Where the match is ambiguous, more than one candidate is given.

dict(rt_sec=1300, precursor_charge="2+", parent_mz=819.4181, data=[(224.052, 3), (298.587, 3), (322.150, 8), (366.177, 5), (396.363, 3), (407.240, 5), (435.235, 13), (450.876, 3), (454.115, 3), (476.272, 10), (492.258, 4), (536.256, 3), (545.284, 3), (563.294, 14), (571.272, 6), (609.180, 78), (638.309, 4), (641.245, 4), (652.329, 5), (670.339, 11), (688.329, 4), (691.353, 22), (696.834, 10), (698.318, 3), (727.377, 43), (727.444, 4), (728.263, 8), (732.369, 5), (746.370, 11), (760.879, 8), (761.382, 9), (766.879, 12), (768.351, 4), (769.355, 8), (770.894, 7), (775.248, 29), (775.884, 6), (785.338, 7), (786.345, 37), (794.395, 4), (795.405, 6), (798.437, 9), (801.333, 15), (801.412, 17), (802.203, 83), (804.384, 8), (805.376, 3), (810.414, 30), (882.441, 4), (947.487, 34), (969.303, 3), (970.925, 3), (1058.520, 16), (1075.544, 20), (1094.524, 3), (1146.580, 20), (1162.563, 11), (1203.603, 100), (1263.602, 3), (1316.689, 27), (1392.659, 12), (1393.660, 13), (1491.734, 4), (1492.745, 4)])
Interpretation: PSHIGAQMPGSVTEVK [confident]
Mods: none; Calculated monoisotopic mass: 1636.8243 Da; Bond coverage: 10 of 15; Protein match: Pyruvate carboxylase (pycA, A0A0H3JRU9); Position in protein: 1077-1092; Observed mass: 1636.822 Da
What each peak is: 322.150 -> b3; 407.240 -> a4; 435.235 -> b4; 476.272 -> y4; 492.258 -> b5; 545.284 -> b6-18; 563.294 -> b6; 571.272 -> internal PGSVTE; 691.353 -> b7; 696.834 -> b14^2; 727.377 -> y14^2; 746.370 -> b15^2; 770.894 -> y15^2; 798.437 -> y8-18; 804.384 -> b8-18; 810.414 -> precursor-18^2; 947.487 -> y9; 1058.520 -> y10-17; 1075.544 -> y10; 1146.580 -> y11; 1162.563 -> b12; 1203.603 -> y12; 1316.689 -> y13; 1392.659 -> b14; 1393.660 -> b14 13C; 1491.734 -> b15; 1492.745 -> b15 13C

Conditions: Sample species: Staphylococcus aureus. The sample: strain: USA300 JE2; material: cells; medium: tryptic soy agar with 100 mM MgCl2; time: 24 h growth; extract: streptavidin enrichment of probe-labelled proteins. Digest: trypsin. Tandem mass spectra were obtained on LTQ Orbitrap by means of CID fragmentation.